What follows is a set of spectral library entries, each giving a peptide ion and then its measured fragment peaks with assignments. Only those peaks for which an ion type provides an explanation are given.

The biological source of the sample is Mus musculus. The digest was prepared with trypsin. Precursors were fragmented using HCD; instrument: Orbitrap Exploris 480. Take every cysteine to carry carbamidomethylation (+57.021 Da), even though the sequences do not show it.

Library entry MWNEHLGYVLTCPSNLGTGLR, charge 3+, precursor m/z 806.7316
110.071	2	imm H
133.043	17	imm C(cam)
136.076	4	imm Y
159.092	6	imm W
175.119	4	y1+
234.091	2	TC-CO internal
262.085	5	TC internal
290.131	4	a2+
299.136	2	PSN internal
318.126	3	b2+
345.227	2	y3+
412.216	2	PSNL internal
446.273	2	y4+
449.246	2	y9-NH3++
457.757	18	y9++
503.296	14	y5+
516.223	4	b8++
528.765	2	y10-H2O++
529.260	2	y10-NH3++
537.772	11	y10++
565.758	7	b9++
616.378	7	y6+
622.300	4	b10++
663.816	4	b11-H2O++
670.278	1	a5+
672.830	3	b11++
698.275	4	b5+
744.337	2	b12-NH3++
783.363	2	a6+
800.733	2	parent-H2O+++
801.056	2	parent-NH3+++
811.357	7	b6+
817.453	11	y8+
868.376	6	b7+
896.491	3	y9-H2O+
897.486	5	y9-NH3+
914.506	100	y9+
1031.441	22	b8+
1056.521	2	y10-H2O+
1057.519	3	y10-NH3+
1074.538	22	y10+
1102.507	3	a9+
1130.509	27	b9+
1175.588	17	y11+
1243.591	10	b10+
1288.662	5	y12+
1326.625	10	b11-H2O+
1344.638	5	b11+
1486.649	1	b12-H2O+
1487.658	2	b12-NH3+
1504.661	3	b12+
Match probability: 0.99